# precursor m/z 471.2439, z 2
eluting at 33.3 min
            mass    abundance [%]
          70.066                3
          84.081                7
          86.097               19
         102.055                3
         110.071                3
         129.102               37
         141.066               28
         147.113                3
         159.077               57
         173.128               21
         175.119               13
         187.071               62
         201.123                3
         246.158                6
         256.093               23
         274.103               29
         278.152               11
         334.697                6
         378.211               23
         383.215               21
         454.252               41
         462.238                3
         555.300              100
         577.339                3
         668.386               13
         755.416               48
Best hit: GESLTAHAR
Assignment confidence: 0.99
Other contenders: none found
Modifications: none; Monoisotopic mass: 940.4726 Da; Precursor error: +0.6 ppm; Intensity explained: 86%; Bond coverage: 7 of 8; Protein match: Histidinol dehydrogenase (hisD, P59400); Protein positions: 420-428; Protein's organism: Pseudomonas putida; Observed mass: 940.473 Da; Residues whose order the peaks leave open: G1-E2
Annotated peaks:
y1	175.119
y2	246.158
y3	383.215
y4	454.252
y5	555.300
y5++	278.152
y6	668.386
y6++	334.697
y7	755.416
y7++	378.211
b2	187.071
b3	274.103
b3-H2O	256.093
a2	159.077
prec-H2O++	462.238
internal SL-CO	173.128
internal SL	201.123
imm(L/I)	86.097
imm(E)	102.055
imm(H)	110.071

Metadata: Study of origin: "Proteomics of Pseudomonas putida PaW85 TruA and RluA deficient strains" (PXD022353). Sample: Pseudomonas putida KT2440. Experimental condition: strain: PaW85 (KT2440 isogenic); material: whole cells; genotype: wild type; medium: M9 glucose + casamino acids; time: mid-log phase. Protease used: trypsin. Measured on LTQ Orbitrap XL.